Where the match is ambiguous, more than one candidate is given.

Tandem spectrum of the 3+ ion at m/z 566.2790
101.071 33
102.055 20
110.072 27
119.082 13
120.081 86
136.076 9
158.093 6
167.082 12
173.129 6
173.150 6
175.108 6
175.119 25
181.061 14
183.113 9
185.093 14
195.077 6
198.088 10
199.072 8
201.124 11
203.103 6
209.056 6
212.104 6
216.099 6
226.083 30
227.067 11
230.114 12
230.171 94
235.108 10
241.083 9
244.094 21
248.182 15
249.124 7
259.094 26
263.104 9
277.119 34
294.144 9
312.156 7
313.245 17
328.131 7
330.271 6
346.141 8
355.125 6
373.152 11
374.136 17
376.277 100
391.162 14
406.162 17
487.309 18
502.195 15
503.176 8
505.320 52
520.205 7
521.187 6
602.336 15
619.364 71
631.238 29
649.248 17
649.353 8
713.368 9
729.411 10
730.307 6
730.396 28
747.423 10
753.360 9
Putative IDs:
  QDFEEVTTQNEK(+229.16), probability 0.99
Modifications: a TMT 6/10/11-plex tag on K12 | Calculated mass: 1695.8154 Da | Precursor mass error: -0.2 ppm | Intensity explained: 79% | Cleavages seen: 8 of 11 | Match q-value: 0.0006 | Protein: E3 ubiquitin-protein ligase BRE1A (RNF20, Q5VTR2) | Position in protein: 351-362 | Order not shown by the fragments: Q1-D2, V6-T8
Peak annotations: y1 = 376.28 | tag ion = 230.17 | F immonium = 120.08 | y3 = 619.36 | y2 = 505.32 | int. FE = 277.12 | a1 = 101.07 | b2-H2O = 226.08 | b5-H2O = 631.24 | y4-NH3 = 730.40 | int. EE = 259.09 | b2 = 244.09 | E immonium = 102.06 | y2-H2O = 487.31 | int. FEE = 406.16 | b5 = 649.25 | b3-NH3 = 374.14 | b4-H2O = 502.20 | y3-NH3 = 602.34 | b3 = 391.16 | int. TT-H2O = 185.09 | int. TQ = 230.11 | int. VT = 201.12 | b3-H2O = 373.15 | b2-NH3 = 227.07 | int. DF-CO = 235.11 | y4-H2O = 729.41 | y4 = 747.42 | int. DF = 263.10 | int. EE-H2O = 241.08 | int. VT-H2O = 183.11 | b4-NH3 = 503.18 | b4 = 520.21 | int. FE-CO = 249.12 | int. TT-CO = 175.11 | int. DFEE = 521.19 | b6-H2O = 730.31 | int. TQ-H2O = 212.10 | int. TT = 203.10 | a2 = 216.10 | int. VT-CO = 173.13

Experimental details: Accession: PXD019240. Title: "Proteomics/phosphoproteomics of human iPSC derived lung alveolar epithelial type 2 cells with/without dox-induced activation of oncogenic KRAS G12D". Source species: Homo sapiens. Experimental condition: strain: iPSC line with NKX2-1 GFP and SFTPC tdTomato reporters; material: iPSC-derived alveolar epithelial type 2 cells; genotype: doxycycline-inducible KRAS G12D in AAVS1; extract: whole proteome; tmt mix: doxycycline vs vehicle. Peptides were produced with trypsin as the protease. Data were collected on Q Exactive HF-X. The peak lists were processed by MaxQuant, which moves fragments of known charge to their 1+ m/z.